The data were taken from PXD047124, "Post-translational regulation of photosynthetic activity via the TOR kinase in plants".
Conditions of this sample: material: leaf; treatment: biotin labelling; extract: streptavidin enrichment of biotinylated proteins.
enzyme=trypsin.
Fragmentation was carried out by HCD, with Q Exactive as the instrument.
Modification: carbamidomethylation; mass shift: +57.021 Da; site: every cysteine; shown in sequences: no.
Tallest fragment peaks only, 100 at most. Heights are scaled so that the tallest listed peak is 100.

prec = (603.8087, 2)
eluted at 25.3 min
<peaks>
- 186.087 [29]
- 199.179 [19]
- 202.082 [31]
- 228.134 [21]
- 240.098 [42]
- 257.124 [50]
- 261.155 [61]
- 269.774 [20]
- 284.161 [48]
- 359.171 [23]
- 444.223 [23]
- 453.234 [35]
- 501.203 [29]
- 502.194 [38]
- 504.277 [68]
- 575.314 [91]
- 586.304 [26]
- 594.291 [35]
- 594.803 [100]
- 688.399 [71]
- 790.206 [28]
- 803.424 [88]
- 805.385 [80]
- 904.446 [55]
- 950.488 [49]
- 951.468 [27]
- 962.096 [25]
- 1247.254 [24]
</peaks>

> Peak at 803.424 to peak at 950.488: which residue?
Gap: 147.064 | Match: phenylalanine (F) | Residue mass: 147.068

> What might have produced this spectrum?
QGAFDLASGVGGK
Match probability: 99%

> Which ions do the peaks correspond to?
b2+ = 186.087, b3-NH3+ = 240.098, b3+ = 257.124, y3+ = 261.155, b5-NH3+ = 502.194, y6+ = 504.277, y7+ = 575.314, p-H2O++ = 594.803, y8+ = 688.399, y9+ = 803.424, y10+ = 950.488

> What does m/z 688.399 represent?
Peak at m/z 688.399, assigned y8+: the last 8 residues (LASGVGGK), charge 1+.

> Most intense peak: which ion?
The annotation at m/z 594.803 is p-H2O++, which stands for the whole peptide after loss of water.

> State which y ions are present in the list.
y3, y6, y7, y8, y9 and y10.